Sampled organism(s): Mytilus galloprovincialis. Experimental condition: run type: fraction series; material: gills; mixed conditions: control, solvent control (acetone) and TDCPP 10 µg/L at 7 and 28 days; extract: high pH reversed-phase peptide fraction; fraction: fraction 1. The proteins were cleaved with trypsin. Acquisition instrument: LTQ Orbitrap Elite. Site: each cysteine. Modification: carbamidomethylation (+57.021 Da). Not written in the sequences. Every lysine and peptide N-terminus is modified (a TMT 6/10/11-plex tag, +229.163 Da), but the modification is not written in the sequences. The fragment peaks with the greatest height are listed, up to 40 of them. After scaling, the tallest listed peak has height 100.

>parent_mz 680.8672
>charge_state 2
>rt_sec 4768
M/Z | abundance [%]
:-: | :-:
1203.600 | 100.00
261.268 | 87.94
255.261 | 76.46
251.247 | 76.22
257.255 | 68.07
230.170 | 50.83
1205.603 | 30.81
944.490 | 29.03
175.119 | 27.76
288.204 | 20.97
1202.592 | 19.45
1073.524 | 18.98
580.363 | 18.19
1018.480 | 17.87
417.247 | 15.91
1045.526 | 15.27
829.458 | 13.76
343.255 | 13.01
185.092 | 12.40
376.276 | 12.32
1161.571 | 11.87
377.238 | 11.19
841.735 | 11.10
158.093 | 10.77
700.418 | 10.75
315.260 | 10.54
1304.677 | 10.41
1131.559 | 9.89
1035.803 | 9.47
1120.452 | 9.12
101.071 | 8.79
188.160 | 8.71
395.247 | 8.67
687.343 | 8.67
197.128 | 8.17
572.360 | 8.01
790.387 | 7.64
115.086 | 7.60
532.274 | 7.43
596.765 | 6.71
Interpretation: LTQQEDELR (99%)
Mods: only the fixed ones
Molecular formula: C54[13C]4H98N15[15N]O21
Monoisotopic mass: 1359.7197 Da
Precursor error: +0.1 ppm
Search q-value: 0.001
Source protein: Golgin subfamily A member 2 (MGAL_10B043196, A0A8B6ECM3)
Location: 568-576
Measured neutral mass: 1359.720 Da
Interpreted peaks: [(175.119, "y(1)+"), (288.204, "y(2)+"), (417.247, "y(3)+"), (532.274, "y(4)+"), (1018.480, "y(8)+"), (343.255, "b(1)+"), (572.360, "b(3)+"), (700.418, "b(4)+"), (829.458, "b(5)+"), (944.490, "b(6)+"), (1073.524, "b(7)+"), (158.093, "y(1)-NH3+"), (315.260, "a(1)+"), (101.071, "imm. Q"), (230.170, "tag ion")]